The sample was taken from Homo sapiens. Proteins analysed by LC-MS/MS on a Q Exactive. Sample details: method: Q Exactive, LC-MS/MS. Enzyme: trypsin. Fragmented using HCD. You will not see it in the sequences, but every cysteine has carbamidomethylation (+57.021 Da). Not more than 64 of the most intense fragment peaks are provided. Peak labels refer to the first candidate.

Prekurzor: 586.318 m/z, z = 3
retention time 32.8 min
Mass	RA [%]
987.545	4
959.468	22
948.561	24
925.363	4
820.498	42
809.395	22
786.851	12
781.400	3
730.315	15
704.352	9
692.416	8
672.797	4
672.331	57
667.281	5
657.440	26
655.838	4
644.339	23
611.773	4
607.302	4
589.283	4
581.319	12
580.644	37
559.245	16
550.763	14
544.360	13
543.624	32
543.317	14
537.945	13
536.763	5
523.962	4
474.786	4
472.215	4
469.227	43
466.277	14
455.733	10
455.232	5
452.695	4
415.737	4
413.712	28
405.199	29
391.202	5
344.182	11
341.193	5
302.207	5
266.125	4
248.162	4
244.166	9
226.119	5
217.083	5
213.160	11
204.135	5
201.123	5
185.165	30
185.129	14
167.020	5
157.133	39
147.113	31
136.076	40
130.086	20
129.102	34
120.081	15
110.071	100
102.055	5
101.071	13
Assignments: 147.113 [y1 +K], 544.360 [y4 +LQR], 657.440 [y5 +L], 820.498 [y6 +Y], 948.561 [y7 +Q], 474.786 [y7++], 543.317 [y8++ +H], 472.215 [b4], 559.245 [b5 +S], 672.331 [b6 +I], 809.395 [b7 +H], 405.199 [b7++], 469.227 [b8++ +Q], 550.763 [b9++ +Y], 607.302 [b10++ +L], 129.102 [y1-H2O], 130.086 [y1-NH3], 466.277 [y7-NH3++], 644.339 [a6], 781.400 [a7], 580.644 [parent-NH3+++], 201.123 [internal SI], 217.083 [internal ES], 266.125 [internal HQ], 101.071 [imm. Q], 102.055 [imm. E], 110.071 [imm. H], 136.076 [imm. Y]
Ranked matches:
#1 RDAESIHQYLLQRK	99%
PTMs: none
Formula: C76H125N25O23
Monoisotopic mass: 1755.9380 Da
Source protein: Puromycin-sensitive aminopeptidase (NPEPPS, P55786)
Observed mass: 1755.932 Da
Residues whose order the peaks leave open: R1-E4, L11-R13